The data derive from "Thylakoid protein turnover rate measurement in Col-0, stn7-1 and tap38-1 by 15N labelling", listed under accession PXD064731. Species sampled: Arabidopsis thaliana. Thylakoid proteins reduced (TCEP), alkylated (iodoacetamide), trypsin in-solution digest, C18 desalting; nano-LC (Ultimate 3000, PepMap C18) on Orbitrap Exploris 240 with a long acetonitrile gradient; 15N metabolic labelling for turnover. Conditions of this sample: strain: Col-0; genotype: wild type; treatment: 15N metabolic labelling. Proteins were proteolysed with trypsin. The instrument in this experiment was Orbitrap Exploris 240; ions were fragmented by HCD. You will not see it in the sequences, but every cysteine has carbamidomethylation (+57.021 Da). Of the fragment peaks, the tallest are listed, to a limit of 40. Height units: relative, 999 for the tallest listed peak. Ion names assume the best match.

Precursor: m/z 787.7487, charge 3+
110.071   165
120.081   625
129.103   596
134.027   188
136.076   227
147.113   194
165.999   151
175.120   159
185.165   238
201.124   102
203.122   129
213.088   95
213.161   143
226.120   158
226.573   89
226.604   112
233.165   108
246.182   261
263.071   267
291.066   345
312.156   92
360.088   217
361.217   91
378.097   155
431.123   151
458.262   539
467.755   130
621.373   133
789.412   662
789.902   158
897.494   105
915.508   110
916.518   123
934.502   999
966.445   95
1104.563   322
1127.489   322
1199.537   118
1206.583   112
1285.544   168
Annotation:
  147.113 y1
  246.182 y2
  458.262 y4
  915.508 b8
  129.103 y1-H2O
  897.494 b8-H2O
  203.122 a2
  312.156 int(PDV)
  120.081 Imm-F
  916.518 b8 M+1
Putative peptide: MVKPALQFIQGTDEMTIPDVK
Confidence: 0.60
Observed mass: 2360.224 Da